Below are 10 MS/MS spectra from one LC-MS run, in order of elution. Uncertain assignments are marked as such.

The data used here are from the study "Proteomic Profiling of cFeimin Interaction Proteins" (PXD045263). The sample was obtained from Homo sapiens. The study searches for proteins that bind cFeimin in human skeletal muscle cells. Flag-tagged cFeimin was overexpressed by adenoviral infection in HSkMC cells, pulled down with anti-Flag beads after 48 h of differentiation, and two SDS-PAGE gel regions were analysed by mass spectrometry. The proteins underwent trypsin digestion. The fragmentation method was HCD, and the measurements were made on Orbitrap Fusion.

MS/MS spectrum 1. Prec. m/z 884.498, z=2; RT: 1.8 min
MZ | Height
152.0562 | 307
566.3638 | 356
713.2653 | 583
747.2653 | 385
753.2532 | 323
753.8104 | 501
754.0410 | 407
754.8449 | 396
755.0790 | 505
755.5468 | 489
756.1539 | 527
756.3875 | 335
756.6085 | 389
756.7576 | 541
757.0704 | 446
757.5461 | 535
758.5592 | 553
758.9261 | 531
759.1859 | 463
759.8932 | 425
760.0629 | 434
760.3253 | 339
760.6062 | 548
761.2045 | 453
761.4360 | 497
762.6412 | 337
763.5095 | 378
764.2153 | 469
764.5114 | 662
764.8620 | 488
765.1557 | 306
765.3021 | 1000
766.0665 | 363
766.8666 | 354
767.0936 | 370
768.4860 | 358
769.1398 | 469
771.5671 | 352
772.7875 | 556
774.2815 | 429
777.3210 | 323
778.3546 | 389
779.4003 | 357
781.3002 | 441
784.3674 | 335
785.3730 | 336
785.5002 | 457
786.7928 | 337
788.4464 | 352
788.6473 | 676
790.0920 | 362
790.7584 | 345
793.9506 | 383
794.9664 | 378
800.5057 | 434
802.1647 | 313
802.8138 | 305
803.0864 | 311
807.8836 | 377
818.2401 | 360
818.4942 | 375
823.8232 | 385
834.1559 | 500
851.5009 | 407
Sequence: no peptide assigned

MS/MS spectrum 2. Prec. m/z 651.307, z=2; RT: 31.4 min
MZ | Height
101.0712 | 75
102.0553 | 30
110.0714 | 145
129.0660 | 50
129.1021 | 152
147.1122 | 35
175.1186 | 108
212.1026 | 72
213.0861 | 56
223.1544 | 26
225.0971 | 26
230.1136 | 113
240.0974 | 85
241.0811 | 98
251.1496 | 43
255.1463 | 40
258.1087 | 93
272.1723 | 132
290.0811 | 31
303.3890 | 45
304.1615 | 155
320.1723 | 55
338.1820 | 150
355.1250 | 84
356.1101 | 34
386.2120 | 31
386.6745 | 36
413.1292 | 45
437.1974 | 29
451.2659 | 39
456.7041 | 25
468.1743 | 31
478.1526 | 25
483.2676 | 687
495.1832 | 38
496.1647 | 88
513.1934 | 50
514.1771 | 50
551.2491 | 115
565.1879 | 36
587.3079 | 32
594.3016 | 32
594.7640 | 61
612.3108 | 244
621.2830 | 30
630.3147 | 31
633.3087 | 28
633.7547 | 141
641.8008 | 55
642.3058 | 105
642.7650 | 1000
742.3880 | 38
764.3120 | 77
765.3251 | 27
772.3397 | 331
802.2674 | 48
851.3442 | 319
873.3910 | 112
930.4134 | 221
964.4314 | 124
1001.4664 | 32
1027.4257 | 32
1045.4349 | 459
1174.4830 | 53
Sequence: ISHLSGSGSGDER (confidence 0.95)
Protein match: RNA-binding protein 15 (RBM15, Q96T37); Location: 204-216; Protein's organism: Homo sapiens
Peak annotations: 102.06 -> immonium E; 110.07 -> immonium H; 175.12 -> y1; 304.16 -> y2; 320.17 -> b3-H2O; 338.18 -> b3; 451.27 -> b4; 551.25 -> y11^2+; 594.76 -> y12^2+; 642.31 -> p-H2O^2+; 764.31 -> y8; 851.34 -> y9; 964.43 -> y10

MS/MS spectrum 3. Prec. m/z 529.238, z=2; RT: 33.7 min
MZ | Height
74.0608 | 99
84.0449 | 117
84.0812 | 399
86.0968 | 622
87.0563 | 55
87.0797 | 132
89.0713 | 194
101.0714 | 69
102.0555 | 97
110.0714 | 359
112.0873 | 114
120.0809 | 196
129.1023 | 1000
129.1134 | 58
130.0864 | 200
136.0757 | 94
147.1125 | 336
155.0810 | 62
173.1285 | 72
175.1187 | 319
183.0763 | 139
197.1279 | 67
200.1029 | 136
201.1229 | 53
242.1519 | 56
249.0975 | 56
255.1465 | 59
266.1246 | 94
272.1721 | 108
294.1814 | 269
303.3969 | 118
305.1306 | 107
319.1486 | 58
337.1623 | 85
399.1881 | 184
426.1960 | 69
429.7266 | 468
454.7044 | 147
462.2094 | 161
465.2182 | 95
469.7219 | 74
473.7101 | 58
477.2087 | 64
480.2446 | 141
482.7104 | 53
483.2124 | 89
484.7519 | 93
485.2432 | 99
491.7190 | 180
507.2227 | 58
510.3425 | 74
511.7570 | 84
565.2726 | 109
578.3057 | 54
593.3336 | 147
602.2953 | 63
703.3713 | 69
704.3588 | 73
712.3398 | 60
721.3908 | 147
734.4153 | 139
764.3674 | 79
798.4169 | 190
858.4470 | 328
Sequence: none found
Some peaks fit a peptide that may have been co-isolated: AQHQLGEFK (2+), giving 147.11 -> y1; 200.10 -> b2; 294.18 -> y2; 337.16 -> b3; 465.22 -> b4; 480.24 -> y4; 578.31 -> b5; 593.33 -> y5; 721.39 -> y6; 764.37 -> b7; 858.45 -> y7

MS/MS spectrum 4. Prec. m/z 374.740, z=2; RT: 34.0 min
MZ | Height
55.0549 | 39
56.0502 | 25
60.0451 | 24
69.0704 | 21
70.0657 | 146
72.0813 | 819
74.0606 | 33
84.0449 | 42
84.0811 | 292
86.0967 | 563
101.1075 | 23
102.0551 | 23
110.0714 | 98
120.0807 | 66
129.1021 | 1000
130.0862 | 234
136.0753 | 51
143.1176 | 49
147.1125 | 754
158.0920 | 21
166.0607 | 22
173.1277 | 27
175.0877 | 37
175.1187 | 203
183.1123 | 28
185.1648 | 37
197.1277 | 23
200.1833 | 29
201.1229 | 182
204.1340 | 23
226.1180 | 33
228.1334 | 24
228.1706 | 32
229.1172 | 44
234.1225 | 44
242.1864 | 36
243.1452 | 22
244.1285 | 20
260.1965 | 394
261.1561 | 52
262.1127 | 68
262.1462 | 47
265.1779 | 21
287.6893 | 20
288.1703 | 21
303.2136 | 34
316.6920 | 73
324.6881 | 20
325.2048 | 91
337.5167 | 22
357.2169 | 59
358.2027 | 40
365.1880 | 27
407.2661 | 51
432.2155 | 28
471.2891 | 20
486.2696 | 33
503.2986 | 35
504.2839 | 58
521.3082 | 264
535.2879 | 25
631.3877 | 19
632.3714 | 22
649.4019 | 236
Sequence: no confident match

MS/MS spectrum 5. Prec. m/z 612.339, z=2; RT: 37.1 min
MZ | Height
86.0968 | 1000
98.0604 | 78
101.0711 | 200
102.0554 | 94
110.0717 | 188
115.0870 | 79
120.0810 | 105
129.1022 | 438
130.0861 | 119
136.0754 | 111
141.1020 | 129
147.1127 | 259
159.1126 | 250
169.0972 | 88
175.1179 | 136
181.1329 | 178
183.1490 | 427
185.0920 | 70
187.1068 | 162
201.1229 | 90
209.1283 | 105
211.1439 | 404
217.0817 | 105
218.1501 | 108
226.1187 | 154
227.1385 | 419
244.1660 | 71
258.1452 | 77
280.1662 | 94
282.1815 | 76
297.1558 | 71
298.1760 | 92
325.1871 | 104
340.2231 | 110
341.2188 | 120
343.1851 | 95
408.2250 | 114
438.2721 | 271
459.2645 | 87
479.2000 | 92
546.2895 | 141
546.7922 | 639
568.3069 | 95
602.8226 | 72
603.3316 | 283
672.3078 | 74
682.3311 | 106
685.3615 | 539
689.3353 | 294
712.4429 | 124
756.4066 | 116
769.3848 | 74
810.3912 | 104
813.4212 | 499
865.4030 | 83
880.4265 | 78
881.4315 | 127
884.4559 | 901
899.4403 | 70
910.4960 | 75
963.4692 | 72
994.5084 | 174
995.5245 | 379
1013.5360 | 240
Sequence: no confident match

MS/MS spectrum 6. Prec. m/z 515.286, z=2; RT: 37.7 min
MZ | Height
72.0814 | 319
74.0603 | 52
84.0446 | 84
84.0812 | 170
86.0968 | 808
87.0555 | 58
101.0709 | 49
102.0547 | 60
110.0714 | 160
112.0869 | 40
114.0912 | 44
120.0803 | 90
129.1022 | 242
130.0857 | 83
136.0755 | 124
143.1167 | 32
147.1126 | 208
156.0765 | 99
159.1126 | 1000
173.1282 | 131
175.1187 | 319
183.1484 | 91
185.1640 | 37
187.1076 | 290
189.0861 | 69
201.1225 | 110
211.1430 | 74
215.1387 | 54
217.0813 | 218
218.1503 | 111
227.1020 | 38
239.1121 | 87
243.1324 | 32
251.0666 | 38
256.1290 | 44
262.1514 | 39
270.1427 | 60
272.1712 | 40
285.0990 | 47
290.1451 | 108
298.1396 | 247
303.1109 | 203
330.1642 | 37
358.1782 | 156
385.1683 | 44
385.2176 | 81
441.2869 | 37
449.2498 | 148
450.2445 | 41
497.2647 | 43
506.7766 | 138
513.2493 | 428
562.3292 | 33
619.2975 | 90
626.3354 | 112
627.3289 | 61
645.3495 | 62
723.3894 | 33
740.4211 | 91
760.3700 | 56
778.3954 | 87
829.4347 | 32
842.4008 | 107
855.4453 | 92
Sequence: unassigned

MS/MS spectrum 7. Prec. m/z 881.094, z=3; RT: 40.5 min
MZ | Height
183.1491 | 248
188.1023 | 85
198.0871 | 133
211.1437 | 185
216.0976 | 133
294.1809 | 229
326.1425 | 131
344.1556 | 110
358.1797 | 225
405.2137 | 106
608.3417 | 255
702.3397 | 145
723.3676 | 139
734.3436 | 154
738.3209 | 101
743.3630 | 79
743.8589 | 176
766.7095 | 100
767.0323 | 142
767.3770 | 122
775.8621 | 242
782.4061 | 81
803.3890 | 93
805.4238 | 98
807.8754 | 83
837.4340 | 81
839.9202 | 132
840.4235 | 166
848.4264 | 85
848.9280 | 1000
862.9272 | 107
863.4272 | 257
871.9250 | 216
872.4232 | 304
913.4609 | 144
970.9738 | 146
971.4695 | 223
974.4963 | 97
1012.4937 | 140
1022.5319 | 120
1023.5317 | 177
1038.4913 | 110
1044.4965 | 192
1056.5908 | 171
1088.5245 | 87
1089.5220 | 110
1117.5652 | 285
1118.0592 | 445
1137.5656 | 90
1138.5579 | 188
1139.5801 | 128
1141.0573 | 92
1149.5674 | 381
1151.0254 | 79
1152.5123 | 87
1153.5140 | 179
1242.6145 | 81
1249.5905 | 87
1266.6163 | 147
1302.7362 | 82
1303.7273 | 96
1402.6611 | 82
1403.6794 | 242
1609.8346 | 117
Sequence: unknown

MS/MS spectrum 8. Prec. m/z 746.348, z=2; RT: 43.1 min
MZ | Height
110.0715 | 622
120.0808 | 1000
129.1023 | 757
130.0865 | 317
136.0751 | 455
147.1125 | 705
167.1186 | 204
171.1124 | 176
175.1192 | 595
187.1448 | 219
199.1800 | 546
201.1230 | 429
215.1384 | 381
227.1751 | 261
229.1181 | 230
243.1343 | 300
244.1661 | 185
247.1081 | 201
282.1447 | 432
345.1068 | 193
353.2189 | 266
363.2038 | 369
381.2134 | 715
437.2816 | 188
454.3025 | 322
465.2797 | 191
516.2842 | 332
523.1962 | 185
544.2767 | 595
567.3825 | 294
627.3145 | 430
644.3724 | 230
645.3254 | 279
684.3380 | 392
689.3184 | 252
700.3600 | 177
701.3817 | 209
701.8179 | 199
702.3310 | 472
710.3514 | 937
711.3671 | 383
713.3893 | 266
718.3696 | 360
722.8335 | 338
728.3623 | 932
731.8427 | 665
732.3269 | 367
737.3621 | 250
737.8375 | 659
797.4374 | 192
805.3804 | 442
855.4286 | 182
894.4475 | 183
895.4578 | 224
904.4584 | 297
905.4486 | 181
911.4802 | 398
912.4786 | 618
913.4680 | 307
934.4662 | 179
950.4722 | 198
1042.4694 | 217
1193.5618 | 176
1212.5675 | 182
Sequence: no peptide assigned

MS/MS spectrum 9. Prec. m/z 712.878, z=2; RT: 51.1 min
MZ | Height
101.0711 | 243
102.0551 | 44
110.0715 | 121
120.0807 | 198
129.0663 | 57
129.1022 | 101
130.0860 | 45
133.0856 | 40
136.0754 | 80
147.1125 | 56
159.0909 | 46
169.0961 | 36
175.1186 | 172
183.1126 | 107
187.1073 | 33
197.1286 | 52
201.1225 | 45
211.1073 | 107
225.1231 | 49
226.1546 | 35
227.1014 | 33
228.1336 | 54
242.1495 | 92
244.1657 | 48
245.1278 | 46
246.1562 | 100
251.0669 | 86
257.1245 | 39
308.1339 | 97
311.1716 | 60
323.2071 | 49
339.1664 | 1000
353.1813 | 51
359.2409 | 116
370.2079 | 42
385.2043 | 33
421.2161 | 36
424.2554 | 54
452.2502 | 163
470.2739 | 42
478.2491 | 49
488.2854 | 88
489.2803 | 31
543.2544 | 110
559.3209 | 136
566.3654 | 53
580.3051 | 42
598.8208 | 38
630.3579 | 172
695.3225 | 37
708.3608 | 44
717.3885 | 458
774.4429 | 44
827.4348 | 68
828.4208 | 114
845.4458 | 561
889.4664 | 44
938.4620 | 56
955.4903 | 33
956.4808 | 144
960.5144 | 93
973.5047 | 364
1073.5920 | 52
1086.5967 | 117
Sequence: unassigned

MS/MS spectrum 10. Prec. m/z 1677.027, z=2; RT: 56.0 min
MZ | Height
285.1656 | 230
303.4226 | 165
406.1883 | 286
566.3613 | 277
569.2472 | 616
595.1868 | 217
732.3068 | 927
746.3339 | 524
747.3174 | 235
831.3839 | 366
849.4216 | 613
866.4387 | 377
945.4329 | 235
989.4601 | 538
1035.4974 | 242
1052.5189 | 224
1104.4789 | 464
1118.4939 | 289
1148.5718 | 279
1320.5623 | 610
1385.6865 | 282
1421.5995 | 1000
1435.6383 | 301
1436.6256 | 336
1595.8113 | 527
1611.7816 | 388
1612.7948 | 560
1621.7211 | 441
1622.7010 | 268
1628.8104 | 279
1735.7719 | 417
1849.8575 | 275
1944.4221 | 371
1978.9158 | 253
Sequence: none found